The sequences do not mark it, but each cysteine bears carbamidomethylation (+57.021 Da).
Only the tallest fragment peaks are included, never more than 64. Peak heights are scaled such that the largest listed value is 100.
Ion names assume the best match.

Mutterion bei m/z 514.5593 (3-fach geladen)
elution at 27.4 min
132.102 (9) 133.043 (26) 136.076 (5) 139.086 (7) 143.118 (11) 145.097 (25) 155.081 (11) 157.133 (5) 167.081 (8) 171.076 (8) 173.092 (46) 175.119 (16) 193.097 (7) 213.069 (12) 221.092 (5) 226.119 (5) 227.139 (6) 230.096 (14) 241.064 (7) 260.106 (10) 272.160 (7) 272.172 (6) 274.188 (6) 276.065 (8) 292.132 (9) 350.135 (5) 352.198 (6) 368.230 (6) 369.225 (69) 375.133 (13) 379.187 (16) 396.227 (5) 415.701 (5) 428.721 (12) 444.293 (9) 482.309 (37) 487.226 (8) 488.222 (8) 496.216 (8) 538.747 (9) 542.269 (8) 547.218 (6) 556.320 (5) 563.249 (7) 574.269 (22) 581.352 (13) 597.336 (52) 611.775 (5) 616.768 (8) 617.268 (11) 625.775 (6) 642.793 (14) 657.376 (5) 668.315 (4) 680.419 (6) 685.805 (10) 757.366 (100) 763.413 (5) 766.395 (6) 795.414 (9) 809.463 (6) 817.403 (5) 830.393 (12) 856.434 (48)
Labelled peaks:
- 132.102: y1
- 292.132: y2
- 617.268: y5
- 642.793: y11(2+)
- 625.775: b11(2+)
- 616.768: b11-H2O(2+)
- 133.043: a1
- 230.096: a2
Best match: CPPGFTQHHTSCI - 60%

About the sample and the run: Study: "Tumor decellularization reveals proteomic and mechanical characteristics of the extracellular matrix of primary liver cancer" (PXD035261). Source organism: Homo sapiens. The proteins had been digested by trypsin. The instrument in this experiment was Orbitrap Fusion Lumos; ions were fragmented by HCD.